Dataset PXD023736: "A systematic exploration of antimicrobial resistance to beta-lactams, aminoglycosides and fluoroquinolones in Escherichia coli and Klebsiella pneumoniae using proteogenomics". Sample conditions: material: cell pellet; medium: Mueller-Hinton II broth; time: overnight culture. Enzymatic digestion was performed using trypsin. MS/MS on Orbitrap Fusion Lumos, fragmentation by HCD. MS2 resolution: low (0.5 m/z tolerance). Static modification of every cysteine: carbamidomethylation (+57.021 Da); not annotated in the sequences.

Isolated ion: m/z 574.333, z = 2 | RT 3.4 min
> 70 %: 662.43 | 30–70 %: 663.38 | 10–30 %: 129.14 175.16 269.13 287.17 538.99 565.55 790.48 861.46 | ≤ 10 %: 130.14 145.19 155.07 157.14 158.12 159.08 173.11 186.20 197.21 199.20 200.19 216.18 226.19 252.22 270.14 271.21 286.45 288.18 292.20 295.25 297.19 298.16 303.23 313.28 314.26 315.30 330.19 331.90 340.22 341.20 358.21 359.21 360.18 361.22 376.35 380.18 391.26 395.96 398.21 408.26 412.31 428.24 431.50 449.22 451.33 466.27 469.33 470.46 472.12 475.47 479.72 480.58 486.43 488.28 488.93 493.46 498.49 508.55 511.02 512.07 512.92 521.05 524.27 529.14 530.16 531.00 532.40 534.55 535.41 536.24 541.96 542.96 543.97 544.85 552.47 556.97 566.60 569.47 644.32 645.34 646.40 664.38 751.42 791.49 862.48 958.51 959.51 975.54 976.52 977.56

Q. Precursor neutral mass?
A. The value is 1146.651 Da, the product of (m/z − 1.00728) and 2.

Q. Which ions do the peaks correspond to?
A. 175.16 = y1 +R, 466.27 = y3 +YK, 662.43 = y5 +PV, 790.48 = y6 +K, 861.46 = y7 +A, 975.54 = y8 +N, 488.28 = y8^2, 538.99 = y9^2 +T, 173.11 = b2 +AT, 287.17 = b3 +N, 358.21 = b4 +A, 158.12 = y1-17, 155.07 = b2-18, 269.13 = b3-18, 340.22 = b4-18, 469.33 = b5-17, 145.19 = a2, 330.19 = a4, 565.55 = precursor-18^2, 359.21 = b4 isotope, 663.38 = y5 isotope, 791.49 = y6 isotope, 862.48 = y7 isotope, 976.52 = y8 isotope

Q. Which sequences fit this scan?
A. ATNAKPVYKR
How sure: very high

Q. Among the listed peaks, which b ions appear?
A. b2, b3 and b4.

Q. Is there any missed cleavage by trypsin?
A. Missed after K9; count 1.

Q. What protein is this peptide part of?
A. Uridylate kinase (pyrH, P0A7F1), residues 2 to 11.

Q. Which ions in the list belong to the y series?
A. y1, y3, y5, y6, y7, y8 and y9.